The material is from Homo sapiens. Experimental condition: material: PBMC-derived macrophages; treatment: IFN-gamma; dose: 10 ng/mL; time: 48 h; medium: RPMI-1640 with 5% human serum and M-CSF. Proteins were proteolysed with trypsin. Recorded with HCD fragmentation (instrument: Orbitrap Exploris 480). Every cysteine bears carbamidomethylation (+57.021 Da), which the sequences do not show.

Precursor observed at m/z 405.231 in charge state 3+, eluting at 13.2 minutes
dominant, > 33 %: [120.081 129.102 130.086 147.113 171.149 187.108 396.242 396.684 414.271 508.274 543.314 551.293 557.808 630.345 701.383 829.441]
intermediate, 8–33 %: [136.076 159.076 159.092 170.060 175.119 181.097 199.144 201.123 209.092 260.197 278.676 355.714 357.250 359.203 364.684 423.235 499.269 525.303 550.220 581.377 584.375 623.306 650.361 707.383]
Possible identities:
1. ASASLLDAQPLK, 0.99
Modifications: none
From protein: Protein monoglycylase TTLL8 (TTLL8, A6PVC2)
Protein positions: 620-631
Assignments: y1 = 147.113; y2 = 260.197; y3 = 357.250; y5²⁺ = 278.676; b2 = 159.076; b6 = 543.314; y1-H2O = 129.102; y1-NH3 = 130.086; b6-H2O = 525.303